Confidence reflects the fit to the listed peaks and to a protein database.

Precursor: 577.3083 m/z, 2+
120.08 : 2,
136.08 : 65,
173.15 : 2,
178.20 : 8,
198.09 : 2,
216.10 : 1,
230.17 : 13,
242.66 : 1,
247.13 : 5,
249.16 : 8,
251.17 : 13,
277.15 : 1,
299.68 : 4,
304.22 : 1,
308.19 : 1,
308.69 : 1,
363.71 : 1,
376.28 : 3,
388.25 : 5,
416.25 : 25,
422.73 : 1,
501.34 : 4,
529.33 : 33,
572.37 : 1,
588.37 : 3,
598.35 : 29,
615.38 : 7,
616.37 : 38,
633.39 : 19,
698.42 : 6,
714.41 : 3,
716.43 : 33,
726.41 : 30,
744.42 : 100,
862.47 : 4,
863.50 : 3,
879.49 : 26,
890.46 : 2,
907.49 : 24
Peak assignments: 247.13 y(2) +ID | 416.25 b(1) +(+229.16)-W | 529.33 b(2) +L | 616.37 b(3) +S | 744.42 b(4) +Q | 907.49 b(5) +Y | 598.35 b(3)-18 | 726.41 b(4)-18 | 890.46 b(5)-17 | 388.25 a(1) | 501.34 a(2) | 588.37 a(3) | 716.43 a(4) | 879.49 a(5) | 198.09 internal-SQ-18 | 216.10 internal-SQ | 249.16 internal-YI-28 | 277.15 internal-YI | 136.08 Y immonium | 230.17 intact tag
Top hit: (+229.16)-WLSQYID (95%)
Molecular formula: C52[13C]4H81N10[15N]O15
Theoretical neutral mass: 1152.6018 Da
Mass error: +0.2 ppm
Backbone bonds with an ion: 5 of 6
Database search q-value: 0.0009
Protein match: Small COPII coat GTPase SAR1A (Sar1a, P36536)
Protein positions: 192-198
Species: Mus musculus
Neutral mass: 1152.602 Da
Residues whose order the peaks leave open: I6-D7

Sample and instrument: The sample was sourced from Mus musculus. Protein cleavage by trypsin. Mass spectrometer: Orbitrap Fusion Lumos. Fragmentation method: HCD.